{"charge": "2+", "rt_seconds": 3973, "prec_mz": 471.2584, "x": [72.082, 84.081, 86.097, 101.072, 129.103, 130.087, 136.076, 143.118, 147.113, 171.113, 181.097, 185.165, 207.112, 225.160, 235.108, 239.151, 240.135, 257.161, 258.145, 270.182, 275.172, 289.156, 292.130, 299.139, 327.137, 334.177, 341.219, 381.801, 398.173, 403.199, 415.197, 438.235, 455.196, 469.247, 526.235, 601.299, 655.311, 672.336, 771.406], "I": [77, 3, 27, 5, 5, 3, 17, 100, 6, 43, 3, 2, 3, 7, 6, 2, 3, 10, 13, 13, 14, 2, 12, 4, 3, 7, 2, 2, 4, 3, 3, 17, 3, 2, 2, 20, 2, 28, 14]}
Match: GLVAYYQK (confidence 0.99)
Mods: none | Calculated mass: 940.5018 Da | Precursor mass error: +0.5 ppm | Backbone bonds with an ion: 6 of 7 | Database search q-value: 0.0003 | Measured neutral mass: 940.502 Da | Order not shown by the fragments: G1-L2
Peak labels:
  72.082 imm(V)
  84.081 imm(K-NH3)
  86.097 imm(L/I)
  101.072 imm(Q)
  129.103 y1-H2O+
  130.087 y1-NH3+
  136.076 imm(Y)
  143.118 a2+
  147.113 y1+
  171.113 b2+
  207.112 AY-CO internal
  235.108 AY internal
  257.161 y2-H2O+
  258.145 y2-NH3+
  270.182 b3+
  275.172 y2+
  292.130 YQ internal
  299.139 YY-CO internal
  327.137 YY internal
  334.177 VAY internal
  341.219 b4+
  398.173 AYY internal
  438.235 y3+
  455.196 YYQ internal
  526.235 AYYQ internal
  601.299 y4+
  655.311 y5-NH3+
  672.336 y5+
  771.406 y6+

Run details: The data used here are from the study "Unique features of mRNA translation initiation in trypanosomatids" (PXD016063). Species listed for the study: Leishmania tarentolae and Trypanosoma cruzi strain CL Brener. Protein cleavage by trypsin. The instrument was Q Exactive.